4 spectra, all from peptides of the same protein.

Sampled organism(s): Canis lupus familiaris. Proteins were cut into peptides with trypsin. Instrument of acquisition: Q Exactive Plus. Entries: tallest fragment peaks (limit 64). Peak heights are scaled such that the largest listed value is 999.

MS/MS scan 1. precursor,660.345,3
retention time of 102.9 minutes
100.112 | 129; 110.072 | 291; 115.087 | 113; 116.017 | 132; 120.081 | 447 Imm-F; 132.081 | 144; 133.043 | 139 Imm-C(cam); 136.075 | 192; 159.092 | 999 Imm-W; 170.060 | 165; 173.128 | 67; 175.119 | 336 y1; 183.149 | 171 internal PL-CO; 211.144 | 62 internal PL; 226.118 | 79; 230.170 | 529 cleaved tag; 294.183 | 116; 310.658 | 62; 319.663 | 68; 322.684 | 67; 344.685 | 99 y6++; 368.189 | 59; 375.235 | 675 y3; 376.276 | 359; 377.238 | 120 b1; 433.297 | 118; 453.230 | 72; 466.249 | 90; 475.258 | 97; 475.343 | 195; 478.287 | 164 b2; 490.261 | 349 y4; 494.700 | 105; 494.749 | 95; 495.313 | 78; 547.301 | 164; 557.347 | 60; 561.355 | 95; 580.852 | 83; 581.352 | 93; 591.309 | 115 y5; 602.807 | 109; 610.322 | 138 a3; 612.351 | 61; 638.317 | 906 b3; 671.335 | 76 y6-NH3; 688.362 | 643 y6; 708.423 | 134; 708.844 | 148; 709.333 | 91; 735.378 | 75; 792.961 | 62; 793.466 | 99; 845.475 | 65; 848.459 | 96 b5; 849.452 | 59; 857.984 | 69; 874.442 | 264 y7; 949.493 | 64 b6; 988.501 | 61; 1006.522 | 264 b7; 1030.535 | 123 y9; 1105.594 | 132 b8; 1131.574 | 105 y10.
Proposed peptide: (tmt)-FTC(cam)PLTGVWPTN(deam)TVR
Match probability: 99%

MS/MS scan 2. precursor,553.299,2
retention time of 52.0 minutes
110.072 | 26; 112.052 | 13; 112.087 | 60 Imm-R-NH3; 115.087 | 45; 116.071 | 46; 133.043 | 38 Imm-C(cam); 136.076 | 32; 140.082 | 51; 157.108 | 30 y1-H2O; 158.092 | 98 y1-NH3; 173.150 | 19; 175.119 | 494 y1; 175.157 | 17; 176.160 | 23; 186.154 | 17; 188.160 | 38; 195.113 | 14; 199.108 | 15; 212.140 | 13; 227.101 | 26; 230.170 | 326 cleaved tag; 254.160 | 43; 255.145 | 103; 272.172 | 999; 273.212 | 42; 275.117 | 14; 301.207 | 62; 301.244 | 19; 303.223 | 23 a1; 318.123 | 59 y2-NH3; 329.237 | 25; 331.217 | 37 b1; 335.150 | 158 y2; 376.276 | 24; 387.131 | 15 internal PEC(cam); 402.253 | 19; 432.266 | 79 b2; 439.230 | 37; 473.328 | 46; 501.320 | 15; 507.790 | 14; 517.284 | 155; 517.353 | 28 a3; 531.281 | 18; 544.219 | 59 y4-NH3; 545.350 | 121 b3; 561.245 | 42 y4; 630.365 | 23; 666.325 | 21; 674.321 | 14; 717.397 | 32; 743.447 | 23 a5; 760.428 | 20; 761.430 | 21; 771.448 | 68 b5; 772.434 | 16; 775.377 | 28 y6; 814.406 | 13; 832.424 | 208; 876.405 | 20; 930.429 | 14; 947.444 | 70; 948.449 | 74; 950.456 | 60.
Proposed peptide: (tmt)-TTLPEC(cam)R
Match probability: 95%

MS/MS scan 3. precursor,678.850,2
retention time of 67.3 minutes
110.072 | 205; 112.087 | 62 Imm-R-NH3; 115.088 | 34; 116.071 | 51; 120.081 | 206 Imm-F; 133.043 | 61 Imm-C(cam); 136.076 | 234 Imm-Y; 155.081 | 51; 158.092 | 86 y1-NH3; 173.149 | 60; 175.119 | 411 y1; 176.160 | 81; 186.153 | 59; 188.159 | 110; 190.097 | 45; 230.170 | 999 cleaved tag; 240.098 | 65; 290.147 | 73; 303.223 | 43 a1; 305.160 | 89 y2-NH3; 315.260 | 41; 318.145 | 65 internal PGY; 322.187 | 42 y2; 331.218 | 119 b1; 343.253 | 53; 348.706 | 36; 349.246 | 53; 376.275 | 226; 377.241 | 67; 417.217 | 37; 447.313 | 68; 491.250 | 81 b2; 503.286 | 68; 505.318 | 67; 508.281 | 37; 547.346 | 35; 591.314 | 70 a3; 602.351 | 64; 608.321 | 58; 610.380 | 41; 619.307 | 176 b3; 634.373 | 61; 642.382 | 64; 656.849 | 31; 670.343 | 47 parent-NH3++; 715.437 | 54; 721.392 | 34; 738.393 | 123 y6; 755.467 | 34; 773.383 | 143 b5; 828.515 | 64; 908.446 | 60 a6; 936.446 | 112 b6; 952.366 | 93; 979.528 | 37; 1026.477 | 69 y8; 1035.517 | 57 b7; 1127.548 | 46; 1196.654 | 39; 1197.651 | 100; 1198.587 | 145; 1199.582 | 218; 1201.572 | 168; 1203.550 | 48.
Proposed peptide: (tmt)-TC(cam)QPGYVFR
Match probability: 99%

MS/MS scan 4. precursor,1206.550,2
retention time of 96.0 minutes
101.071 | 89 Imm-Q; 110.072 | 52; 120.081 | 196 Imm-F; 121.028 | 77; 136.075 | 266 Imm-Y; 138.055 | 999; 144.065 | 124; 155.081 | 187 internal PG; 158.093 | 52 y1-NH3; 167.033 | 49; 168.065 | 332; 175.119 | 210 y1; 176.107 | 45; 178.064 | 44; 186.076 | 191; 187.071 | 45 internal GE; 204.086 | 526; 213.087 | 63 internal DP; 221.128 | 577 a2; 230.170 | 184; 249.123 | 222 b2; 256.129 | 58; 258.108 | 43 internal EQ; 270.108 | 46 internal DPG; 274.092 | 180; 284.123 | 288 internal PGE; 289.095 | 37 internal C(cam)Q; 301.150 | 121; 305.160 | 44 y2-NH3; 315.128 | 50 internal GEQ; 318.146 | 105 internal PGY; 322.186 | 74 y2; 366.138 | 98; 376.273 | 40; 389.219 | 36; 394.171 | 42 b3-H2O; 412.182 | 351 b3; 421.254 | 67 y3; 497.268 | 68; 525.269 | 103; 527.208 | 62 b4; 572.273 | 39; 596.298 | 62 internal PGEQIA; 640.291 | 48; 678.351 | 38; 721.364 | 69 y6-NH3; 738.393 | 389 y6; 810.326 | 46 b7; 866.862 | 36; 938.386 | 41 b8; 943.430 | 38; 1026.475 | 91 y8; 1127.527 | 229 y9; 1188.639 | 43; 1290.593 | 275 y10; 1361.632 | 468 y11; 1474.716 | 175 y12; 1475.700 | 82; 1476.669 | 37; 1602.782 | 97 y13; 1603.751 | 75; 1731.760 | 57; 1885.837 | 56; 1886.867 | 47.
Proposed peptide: TFYDPGEQIAYTC(cam)QPGYVFR
Match probability: 99%

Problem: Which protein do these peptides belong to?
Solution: Beta-2-glycoprotein 1 (APOH, P33703).

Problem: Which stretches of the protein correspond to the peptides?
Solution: TFYDPGEQIAYTCQPGYVFR (39-58), TCQPGYVFR (50-58), FTCPLTGVWPTNTVR (64-78), TTLPECR (195-201).

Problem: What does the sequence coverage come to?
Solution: 12% of the sequence (42 out of 345 residues).